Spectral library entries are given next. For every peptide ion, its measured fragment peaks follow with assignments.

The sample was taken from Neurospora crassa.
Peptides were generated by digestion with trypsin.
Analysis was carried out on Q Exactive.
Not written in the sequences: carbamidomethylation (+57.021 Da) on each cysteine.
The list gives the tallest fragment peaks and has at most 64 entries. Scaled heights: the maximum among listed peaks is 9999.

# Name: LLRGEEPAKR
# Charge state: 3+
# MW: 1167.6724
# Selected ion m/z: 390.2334
101.071: 976 | 102.055: 2307 (imm E) | 104.053: 523 | 110.072: 5556 | 112.087: 1246 (imm R-NH3) | 113.071: 689 | 115.087: 1410 | 116.071: 726 |
120.081: 1334 | 129.102: 9999 | 130.086: 1171 | 136.062: 1235 | 136.076: 1865 | 141.102: 915 | 143.118: 512 | 147.113: 1340 |
149.023: 6708 | 155.082: 815 | 157.108: 544 (y_1-H2O) | 157.133: 590 | 158.092: 1164 (y_1-NH3) | 167.034: 679 | 169.097: 726 | 169.133: 801 |
173.092: 962 | 175.119: 8544 (y_1) | 181.097: 288 | 183.149: 568 | 184.112: 983 | 186.123: 648 | 195.088: 449 | 199.107: 305 |
199.180: 737 (a_2) | 200.139: 583 | 211.009: 693 | 236.155: 2629 (y_4²⁺) | 253.165: 589 | 262.150: 796 | 272.173: 299 | 282.668: 308 |
286.187: 286 (y_2-NH3) | 291.670: 1044 (y_5-H2O²⁺) | 303.213: 1892 (y_2) | 327.686: 287 | 369.224: 474 | 371.240: 964 | 372.201: 595 | 374.251: 3156 (y_3) |
375.240: 321 | 428.258: 704 | 456.259: 1028 (internal LRGE) | 463.247: 294 (y_8-NH3²⁺) | 471.303: 4104 (y_4) | 471.761: 572 (y_8²⁺) | 493.773: 636 | 519.296: 1186 (y_9-H2O²⁺) |
528.301: 2281 (y_9²⁺) | 541.348: 1465 (a_5) | 557.302: 318 | 569.341: 2927 (b_5) | 585.300: 1021 | 670.384: 1802 (a_6) | 698.384: 2014 (b_6) | 784.463: 587
//
Confidence: confident

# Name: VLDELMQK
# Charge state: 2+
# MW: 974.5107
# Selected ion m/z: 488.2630
101.072: 1197 (imm Q) | 102.056: 923 (imm E) | 104.053: 1233 (imm M) | 110.072: 1910 | 112.087: 1756 | 115.087: 1345 | 116.071: 840 | 120.081: 3156 |
129.103: 7021 (y_1-H2O) | 130.066: 1020 | 130.087: 2231 (y_1-NH3) | 133.086: 915 | 136.076: 2109 | 141.102: 1163 | 147.113: 3049 (y_1) | 149.075: 675 |
152.057: 1587 | 157.109: 677 | 158.093: 1898 | 167.082: 646 | 169.098: 997 | 169.134: 707 | 173.129: 1454 | 175.119: 8031 |
183.114: 646 | 185.093: 624 | 185.165: 9999 (a_2) | 187.144: 828 | 195.114: 590 | 197.129: 713 | 201.123: 1107 | 213.160: 1576 (b_2) |
214.099: 846 | 217.082: 1064 | 226.156: 641 | 229.120: 887 | 229.155: 4912 | 233.165: 870 | 239.151: 881 | 240.133: 1395 |
242.151: 989 | 243.133: 755 | 245.077: 5405 | 245.133: 597 | 252.077: 1621 | 254.161: 762 | 257.161: 2556 (y_2-H2O) | 258.145: 4152 (y_2-NH3) |
260.107: 1637 | 275.172: 2189 (y_2) | 288.203: 853 | 343.210: 601 | 358.161: 7143 (internal LDE) | 371.178: 836 | 406.213: 3225 (y_3) | 438.211: 862 |
466.242: 2064 | 471.248: 668 (internal LDEL) | 517.289: 731 | 519.297: 1296 (y_4) | 648.342: 1242 (y_5) | 751.445: 718 | 763.368: 2627 (y_6) | 876.454: 1160 (y_7)
//
Confidence: confident

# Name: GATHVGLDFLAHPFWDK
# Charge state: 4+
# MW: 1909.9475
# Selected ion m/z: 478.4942
101.071: 2352 (a_2) | 104.053: 751 | 110.072: 6098 (imm H) | 120.081: 9999 (imm F) | 129.066: 917 (b_2) | 129.102: 2414 (y_1-H2O) | 130.065: 742 | 130.086: 1653 (y_1-NH3) |
136.076: 2181 | 143.118: 807 | 147.113: 1594 (y_1) | 157.133: 562 | 159.091: 1162 (imm W) | 173.128: 1548 | 175.119: 1838 | 181.108: 517 (internal AH-CO) |
183.149: 1882 | 184.073: 1506 | 195.089: 662 | 199.180: 1712 | 201.123: 1344 | 207.112: 624 | 209.104: 1304 (internal AH) | 211.144: 610 |
215.139: 610 | 217.097: 554 | 217.133: 1028 (internal PF-CO) | 221.103: 458 (internal TH-H2O) | 223.107: 1488 | 227.175: 551 | 233.164: 644 (internal FL-CO) | 235.105: 1618 |
239.114: 1518 (internal TH) | 245.129: 1132 (internal PF) | 251.102: 771 | 261.159: 528 (internal FL) | 262.139: 951 (y_2) | 263.102: 746 (internal DF) | 322.185: 770 (internal LAH) | 338.182: 723 (internal THV) |
367.171: 474 (b_4) | 377.193: 876 | 415.202: 496 (y_6²⁺) | 431.203: 581 | 448.224: 1866 (y_3) | 466.240: 540 (b_5) | 480.256: 1081 | 499.267: 953 |
523.262: 795 (b_6) | 546.230: 928 (internal PFWD) | 550.244: 508 | 551.294: 1278 | 555.811: 899 | 556.305: 491 | 569.252: 954 | 595.287: 964 (y_4) |
604.336: 3308 | 617.779: 3432 | 638.324: 1794 | 641.400: 931 | 661.288: 801 | 692.339: 3701 (y_5) | 785.386: 602 | 900.433: 505 (y_7)
//
Confidence: confident

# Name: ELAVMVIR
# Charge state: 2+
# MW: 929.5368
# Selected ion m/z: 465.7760
102.055: 1205 (a_1) | 104.053: 905 (imm M) | 110.072: 3147 | 119.049: 716 | 120.081: 5322 | 129.066: 685 | 129.102: 4946 | 130.086: 2593 |
136.076: 8500 | 141.066: 628 | 141.102: 1104 | 143.118: 2971 | 144.081: 933 | 147.113: 3144 | 156.113: 630 | 158.092: 1142 (y_1-NH3) |
159.092: 1273 | 159.113: 2049 | 167.081: 2656 | 169.097: 1692 | 171.091: 1202 | 171.112: 1207 | 175.119: 6201 (y_1) | 183.149: 831 |
185.165: 912 | 197.128: 3747 | 199.087: 696 | 199.180: 1125 | 201.123: 1164 | 202.082: 1605 | 203.121: 1625 | 215.139: 7904 (a_2) |
225.123: 1150 (b_2-H2O) | 228.134: 635 | 231.116: 1658 | 243.134: 1731 (b_2) | 249.160: 1289 | 260.197: 1445 | 261.156: 1063 | 268.165: 1186 |
270.192: 1423 (y_2-H2O) | 271.175: 1893 (y_2-NH3) | 288.203: 1631 (y_2) | 296.161: 1089 (b_3-H2O) | 302.154: 1369 (internal AVM) | 315.166: 2002 | 361.199: 702 | 367.235: 1125 |
387.272: 3425 (y_3) | 395.231: 656 (b_4-H2O) | 401.221: 701 (internal AVMV) | 432.256: 776 | 487.325: 909 | 501.285: 699 (y_4-NH3) | 518.312: 9999 (y_4) | 530.254: 808 |
549.387: 874 | 574.356: 2140 | 577.385: 881 | 617.380: 3982 (y_5) | 685.405: 685 | 688.417: 6908 (y_6) | 789.407: 769 | 902.492: 697
//
Confidence: confident